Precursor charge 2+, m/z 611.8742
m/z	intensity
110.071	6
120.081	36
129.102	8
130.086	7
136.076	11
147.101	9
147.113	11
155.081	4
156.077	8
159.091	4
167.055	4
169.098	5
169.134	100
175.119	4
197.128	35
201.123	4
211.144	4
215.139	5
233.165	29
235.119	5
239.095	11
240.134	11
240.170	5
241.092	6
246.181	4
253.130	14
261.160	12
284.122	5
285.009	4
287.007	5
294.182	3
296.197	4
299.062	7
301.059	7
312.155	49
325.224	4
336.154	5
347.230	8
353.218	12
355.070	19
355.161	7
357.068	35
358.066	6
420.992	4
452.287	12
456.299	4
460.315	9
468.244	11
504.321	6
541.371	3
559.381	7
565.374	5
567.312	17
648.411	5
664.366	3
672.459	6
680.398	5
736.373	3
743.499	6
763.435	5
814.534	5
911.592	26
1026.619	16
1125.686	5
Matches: {"PVDPAALVLTVK": "confident"}
Chemical formula: C57H99N13O16; Calculated monoisotopic mass: 1221.7333 Da; Backbone bonds with an ion: 11 of 11; Taxon: Chlamydomonas reinhardtii; Precursor neutral mass: 1221.734 Da; Stretches of unproven order: none
Fragment assignments: 129.102 [y1-H2O]; 130.086 [y1-NH3]; 147.113 [y1]; 169.098 [int(PA)]; 169.134 [a2]; 197.128 [b2]; 201.123 [int(TV)]; 215.139 [int(LT)]; 240.134 [int(PAA)]; 246.181 [y2]; 284.122 [int(DPA)]; 312.155 [b3]; 347.230 [y3]; 353.218 [int(PAAL)]; 355.161 [int(DPAA)]; 452.287 [int(PAALV)]; 456.299 [y9++]; 460.315 [y4]; 541.371 [y5-H2O]; 559.381 [y5]; 565.374 [int(PAALVL)]; 664.366 [b7]; 672.459 [y6]; 743.499 [y7]; 763.435 [b8]; 814.534 [y8]; 911.592 [y9]; 1026.619 [y10]; 1125.686 [y11]

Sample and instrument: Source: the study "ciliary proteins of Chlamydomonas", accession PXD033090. The sample was taken from Chlamydomonas reinhardtii. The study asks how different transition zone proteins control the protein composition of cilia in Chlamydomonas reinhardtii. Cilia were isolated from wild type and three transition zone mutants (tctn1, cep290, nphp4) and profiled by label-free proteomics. Experimental condition: strain: 21gr (CC-1690, mt+); genotype: wild type; material: cilia. Protein digestion was performed with trypsin. Fragmentation by HCD; spectra measured on Q Exactive HF.